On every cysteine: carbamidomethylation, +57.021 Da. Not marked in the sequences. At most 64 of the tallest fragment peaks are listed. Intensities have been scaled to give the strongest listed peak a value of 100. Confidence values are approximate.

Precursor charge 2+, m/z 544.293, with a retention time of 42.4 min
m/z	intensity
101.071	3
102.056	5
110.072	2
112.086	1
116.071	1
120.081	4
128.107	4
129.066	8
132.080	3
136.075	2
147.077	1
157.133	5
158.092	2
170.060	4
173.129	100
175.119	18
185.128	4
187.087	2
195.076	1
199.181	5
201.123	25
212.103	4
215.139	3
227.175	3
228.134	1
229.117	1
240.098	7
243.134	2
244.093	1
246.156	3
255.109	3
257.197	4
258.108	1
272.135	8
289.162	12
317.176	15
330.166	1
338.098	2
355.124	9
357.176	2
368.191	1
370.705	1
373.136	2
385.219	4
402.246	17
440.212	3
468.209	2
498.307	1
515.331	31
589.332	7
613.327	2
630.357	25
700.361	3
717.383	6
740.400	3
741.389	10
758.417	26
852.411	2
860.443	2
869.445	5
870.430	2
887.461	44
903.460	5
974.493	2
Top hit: SLEQDLLNR 0.99
Modified residues: none | Formula: C45H78N14O17 | Theoretical neutral mass: 1086.5669 Da | Backbone bonds with an ion: 7 of 8 | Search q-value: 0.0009 | Protein match: Transport-associated protein (TPE_2365, S6A925) | Observed mass: 1086.571 Da
Marked peaks:
101.07  Q immonium
102.06  E immonium
112.09  R-NH3 immonium
158.09  y1-NH3
173.13  a2
175.12  y1
199.18  internal LL-CO
201.12  b2
215.14  internal LE-CO
227.18  internal LL
228.13  internal LN
229.12  internal DL
240.10  internal EQ-H2O
243.13  internal LE
244.09  internal QD
258.11  internal EQ
272.14  y2-NH3
289.16  y2
330.17  b3
355.12  internal EQD-H2O
357.18  internal QDL
370.71  y6-H2O++
373.14  internal EQD
385.22  y3-NH3
402.25  y3
440.21  b4-H2O
498.31  y4-NH3
515.33  y4
613.33  y5-NH3
630.36  y5
740.40  y6-H2O
741.39  y6-NH3
758.42  y6
869.45  y7-H2O
870.43  y7-NH3
887.46  y7

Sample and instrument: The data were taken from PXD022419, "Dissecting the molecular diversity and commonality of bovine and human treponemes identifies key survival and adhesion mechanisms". Sample conditions: organism: Treponema pedis; material: cell pellet. Proteins were proteolysed with trypsin. Measured on Q Exactive.